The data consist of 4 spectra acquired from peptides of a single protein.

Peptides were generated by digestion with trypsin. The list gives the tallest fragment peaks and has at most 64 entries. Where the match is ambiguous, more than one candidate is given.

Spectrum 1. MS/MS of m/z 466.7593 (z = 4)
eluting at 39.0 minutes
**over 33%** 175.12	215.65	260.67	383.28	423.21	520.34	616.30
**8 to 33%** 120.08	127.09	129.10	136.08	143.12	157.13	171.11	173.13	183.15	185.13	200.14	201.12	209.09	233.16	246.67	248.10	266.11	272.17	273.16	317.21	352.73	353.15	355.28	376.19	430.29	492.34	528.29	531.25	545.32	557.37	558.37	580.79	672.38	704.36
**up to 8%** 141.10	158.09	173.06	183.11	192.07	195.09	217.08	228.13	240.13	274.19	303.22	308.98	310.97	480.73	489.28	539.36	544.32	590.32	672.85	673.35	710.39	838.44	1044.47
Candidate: RLLHIAVTDANDDVRR 99%
Peaks accounted for:
* 127.09 = b2-NH3 2+
* 143.12 = internal AV-CO
* 157.13 = internal IA-CO
* 158.09 = y1-NH3
* 171.11 = internal AV
* 173.13 = internal VT-CO
* 175.12 = y1
* 183.11 = internal VT-H2O
* 185.13 = internal IA
* 201.12 = internal VT
* 215.65 = y3 2+
* 217.08 = internal TD
* 260.67 = b4 2+
* 273.16 = y4 2+
* 317.21 = b5 2+
* 352.73 = b6 2+
* 355.28 = a3
* 383.28 = b3
* 423.21 = y7 2+
* 430.29 = y3
* 480.73 = y8 2+
* 492.34 = a4
* 520.34 = b4
* 528.29 = y4-NH3
* 531.25 = y9 2+
* 545.32 = y4
* 580.79 = y10 2+
* 616.30 = y11 2+
* 672.85 = y12 2+
* 673.35 = y12 2+ isotope
* 1044.47 = y9-NH3

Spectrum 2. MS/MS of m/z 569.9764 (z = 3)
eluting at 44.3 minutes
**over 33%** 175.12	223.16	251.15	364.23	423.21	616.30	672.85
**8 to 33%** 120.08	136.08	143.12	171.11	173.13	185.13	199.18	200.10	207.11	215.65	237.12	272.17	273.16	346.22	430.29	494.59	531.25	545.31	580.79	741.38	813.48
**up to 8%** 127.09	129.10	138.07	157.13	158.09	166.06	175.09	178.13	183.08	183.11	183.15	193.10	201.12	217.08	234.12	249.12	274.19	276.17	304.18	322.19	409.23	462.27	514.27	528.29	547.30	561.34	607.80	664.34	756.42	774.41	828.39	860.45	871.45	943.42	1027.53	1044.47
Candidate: LLHIAVTDANDDVRR 99%
Peaks accounted for:
* 143.12 = internal AV-CO
* 157.13 = internal IA-CO
* 158.09 = y1-NH3
* 171.11 = internal AV
* 173.13 = internal VT-CO
* 175.12 = y1
* 183.11 = internal VT-H2O
* 185.13 = internal IA
* 199.18 = a2
* 201.12 = internal VT
* 215.65 = y3 2+
* 217.08 = internal TD
* 223.16 = internal LH-CO
* 251.15 = internal LH
* 273.16 = y4 2+
* 322.19 = internal HIA
* 346.22 = b3-H2O
* 364.23 = b3
* 423.21 = y7 2+
* 430.29 = y3
* 494.59 = y13 3+
* 528.29 = y4-NH3
* 531.25 = y9 2+
* 545.31 = y4
* 580.79 = y10 2+
* 607.80 = y11-NH3 2+
* 616.30 = y11 2+
* 672.85 = y12 2+
* 741.38 = y13 2+
* 828.39 = y7-NH3
* 943.42 = y8-NH3
* 1044.47 = y9-NH3

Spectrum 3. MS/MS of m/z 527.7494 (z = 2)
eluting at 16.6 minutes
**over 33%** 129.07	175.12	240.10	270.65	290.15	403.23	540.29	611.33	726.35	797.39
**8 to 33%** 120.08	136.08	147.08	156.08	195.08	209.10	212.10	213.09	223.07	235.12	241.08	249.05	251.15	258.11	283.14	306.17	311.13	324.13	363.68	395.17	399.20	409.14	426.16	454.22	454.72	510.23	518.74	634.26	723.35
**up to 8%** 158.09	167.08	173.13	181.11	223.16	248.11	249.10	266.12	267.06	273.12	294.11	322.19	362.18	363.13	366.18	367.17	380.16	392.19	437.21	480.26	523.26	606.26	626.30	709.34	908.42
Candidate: EQADAHIDR 99%
Peaks accounted for:
* 158.09 = y1-NH3
* 175.12 = y1
* 181.11 = internal AH-CO
* 209.10 = internal AH
* 223.16 = internal HI-CO
* 240.10 = b2-H2O
* 241.08 = b2-NH3
* 251.15 = internal HI
* 258.11 = b2
* 270.65 = y4 2+
* 273.12 = y2-NH3
* 290.15 = y2
* 306.17 = y5 2+
* 311.13 = b3-H2O
* 322.19 = internal AHI
* 324.13 = internal DAH
* 363.68 = y6 2+
* 366.18 = internal HID
* 395.17 = internal ADAH
* 399.20 = y7 2+
* 403.23 = y3
* 426.16 = b4-H2O
* 437.21 = internal DAHI
* 454.22 = y8-H2O 2+
* 454.72 = y8-NH3 2+
* 518.74 = prec-H2O 2+
* 523.26 = y4-NH3
* 540.29 = y4
* 611.33 = y5
* 634.26 = b6-H2O
* 726.35 = y6
* 797.39 = y7
* 908.42 = y8-NH3

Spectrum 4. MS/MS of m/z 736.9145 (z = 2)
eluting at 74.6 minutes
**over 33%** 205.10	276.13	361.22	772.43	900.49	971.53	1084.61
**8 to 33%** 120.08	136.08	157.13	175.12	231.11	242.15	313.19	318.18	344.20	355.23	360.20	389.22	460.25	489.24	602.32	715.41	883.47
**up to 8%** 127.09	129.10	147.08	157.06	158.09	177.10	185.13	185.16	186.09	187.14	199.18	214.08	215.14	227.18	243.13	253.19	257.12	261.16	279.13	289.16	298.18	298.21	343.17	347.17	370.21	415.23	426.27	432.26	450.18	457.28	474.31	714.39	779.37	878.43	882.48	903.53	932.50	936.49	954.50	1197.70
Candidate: FGAILAQGILEAGGR 99%
Peaks accounted for:
* 120.08 = immonium F
* 157.13 = internal AI-CO
* 158.09 = y1-NH3
* 175.12 = y1
* 177.10 = a2
* 185.13 = internal AI
* 186.09 = internal QG
* 199.18 = internal IL-CO
* 205.10 = b2
* 215.14 = internal LE-CO
* 227.18 = internal IL
* 242.15 = internal GAI
* 243.13 = internal LE
* 257.12 = internal AQG
* 276.13 = b3
* 289.16 = y3
* 298.21 = internal AIL
* 313.19 = internal LAQ
* 343.17 = y4-NH3
* 355.23 = internal GAIL
* 360.20 = y4
* 361.22 = a4
* 370.21 = internal LAQG
* 389.22 = b4
* 426.27 = internal ILAQ
* 489.24 = y5
* 602.32 = y6
* 715.41 = y7
* 772.43 = y8
* 882.48 = y9-H2O
* 883.47 = y9-NH3
* 900.49 = y9
* 954.50 = y10-NH3
* 971.53 = y10
* 1084.61 = y11
* 1197.70 = y12

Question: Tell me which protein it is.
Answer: Proteasome 26S subunit (PTSG_03599, F2U624, Salpingoeca rosetta).

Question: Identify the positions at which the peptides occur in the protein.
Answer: EQADAHIDR (522-530), RLLHIAVTDANDDVRR (562-577), LLHIAVTDANDDVRR (563-577), FGAILAQGILEAGGR (688-702).

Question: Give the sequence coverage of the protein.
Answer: 4% of the sequence (40 out of 933 residues).